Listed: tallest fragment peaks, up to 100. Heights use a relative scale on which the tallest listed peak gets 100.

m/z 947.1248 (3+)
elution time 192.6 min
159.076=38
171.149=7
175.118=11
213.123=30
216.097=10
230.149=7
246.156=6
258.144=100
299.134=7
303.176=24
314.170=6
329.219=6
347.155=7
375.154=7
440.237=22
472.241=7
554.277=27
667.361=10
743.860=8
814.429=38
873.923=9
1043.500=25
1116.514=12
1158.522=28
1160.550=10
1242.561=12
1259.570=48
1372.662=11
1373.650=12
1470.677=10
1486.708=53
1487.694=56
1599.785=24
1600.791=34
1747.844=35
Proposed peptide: TGVVDSATSQFFINLTDNDFLNHGAR
Certainty: near certain, 99%
Lower-ranked matches: none
Modifications: none
Intensity explained: 75%
Bond coverage: 17 of 25
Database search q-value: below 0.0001
From protein: Peptidyl-prolyl cis-trans isomerase A (ppiA, Q59641)
Position in protein: 115-140
Organism: Pseudomonas aeruginosa
Precursor neutral mass: 2838.353 Da
Fragment ions: b2 at 159.076, y1 at 175.118, internal SQ at 216.097, a3 at 230.149, y2 at 246.156, b3 at 258.144, y3 at 303.176, internal VVD at 314.170, internal SATS at 347.155, y4 at 440.237, b5 at 472.241, y5 at 554.277, y6 at 667.361, y13++ at 743.860, y7 at 814.429, y15++ at 873.923, y9 at 1043.500, y10 at 1158.522, y11-NH3 at 1242.561, y11 at 1259.570, y12 at 1372.662, y13 at 1486.708, y14 at 1599.785, y14 13C at 1600.791

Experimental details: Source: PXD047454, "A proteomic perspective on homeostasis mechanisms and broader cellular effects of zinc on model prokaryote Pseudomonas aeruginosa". The origin of the sample is Pseudomonas aeruginosa PAO1. Experimental condition: material: cells; medium: M9 minimal medium; time: 16 h (mid-log phase). Proteins were digested with trypsin. Data were collected on Q Exactive.